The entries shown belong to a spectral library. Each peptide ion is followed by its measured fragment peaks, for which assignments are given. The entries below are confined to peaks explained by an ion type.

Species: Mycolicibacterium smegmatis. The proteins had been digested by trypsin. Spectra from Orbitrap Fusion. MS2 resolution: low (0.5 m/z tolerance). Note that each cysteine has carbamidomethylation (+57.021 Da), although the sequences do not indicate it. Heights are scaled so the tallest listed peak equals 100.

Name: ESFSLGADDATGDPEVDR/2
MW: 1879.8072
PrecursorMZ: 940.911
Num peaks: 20
120.2 14 imm F
157.1 7 y1-H2O
175.1 30 y1
217.0 16 b2
290.1 7 y2
346.2 11 b3-H2O
433.2 16 b4-H2O
518.3 7 y4
615.3 100 y5
616.3 26 y5+i
787.4 12 y7
888.5 15 y8
889.6 8 y8+i
959.4 10 y9
1074.5 16 y10
1076.5 10 b11-H2O
1189.5 16 y11
1260.6 9 y12
1317.6 26 y13
1318.5 10 y13+i
Match confidence: 0.99